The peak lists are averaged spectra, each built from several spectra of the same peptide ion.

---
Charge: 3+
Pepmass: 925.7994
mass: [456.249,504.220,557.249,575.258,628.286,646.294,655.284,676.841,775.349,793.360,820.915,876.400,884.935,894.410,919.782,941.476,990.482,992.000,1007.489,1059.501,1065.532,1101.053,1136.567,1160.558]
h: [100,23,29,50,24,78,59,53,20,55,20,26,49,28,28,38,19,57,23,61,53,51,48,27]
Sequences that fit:
#1 ISDSTAAFTIETSVPFTSHLVDPPSR | 90%
Modified residues: none
Formula: C123H191N31O42
Monoisotopic mass: 2774.3763 Da
Bond coverage: 8 of 25
Annotation: {"456.249": "y4+", "676.841": "y12++", "884.935": "y16++", "941.476": "y17++ +I", "992.000": "y18++ +T", "1065.532": "y19++ +F", "1101.053": "y20++ +A", "504.220": "b5+", "575.258": "b6+ +A", "646.294": "b7+ +A", "793.360": "b8+ +F", "894.410": "b9+ +T", "1007.489": "b10+ +I", "1160.558": "b22++", "990.482": "y9-NH3+", "557.249": "b6-H2O+", "628.286": "b7-H2O+", "775.349": "b8-H2O+", "876.400": "b9-H2O+", "919.782": "precursor-H2O+++"}

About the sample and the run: Organism(s): Zea mays. Method used for fragmentation: CID.